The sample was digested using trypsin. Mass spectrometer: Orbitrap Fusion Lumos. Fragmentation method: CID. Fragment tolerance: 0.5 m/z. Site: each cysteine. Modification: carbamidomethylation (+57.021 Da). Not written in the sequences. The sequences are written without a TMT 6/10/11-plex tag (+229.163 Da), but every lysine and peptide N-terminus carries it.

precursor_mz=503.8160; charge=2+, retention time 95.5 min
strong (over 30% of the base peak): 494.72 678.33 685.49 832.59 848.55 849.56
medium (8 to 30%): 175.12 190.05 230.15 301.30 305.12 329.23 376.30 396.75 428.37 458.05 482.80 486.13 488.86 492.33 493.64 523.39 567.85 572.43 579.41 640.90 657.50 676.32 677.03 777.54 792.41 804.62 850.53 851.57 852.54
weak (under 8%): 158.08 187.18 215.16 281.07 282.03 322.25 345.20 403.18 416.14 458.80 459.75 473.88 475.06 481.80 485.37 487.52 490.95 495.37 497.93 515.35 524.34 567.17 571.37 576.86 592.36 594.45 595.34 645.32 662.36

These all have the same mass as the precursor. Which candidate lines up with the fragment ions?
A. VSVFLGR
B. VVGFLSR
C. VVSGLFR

The peptide is VVSGLFR (C). Matched b and y ions stand at 9 for A, 7 for B and 11 for C.

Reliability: confident, 99%
Peak annotations: 175.12 y1; 322.25 y2; 492.33 y4; 579.41 y5; 678.33 y6; 329.23 b1; 428.37 b2; 515.35 b3; 572.43 b4; 685.49 b5; 832.59 b6; 158.08 y1-NH3; 301.30 a1; 487.52 a3; 657.50 a5; 494.72 parent-H2O 2+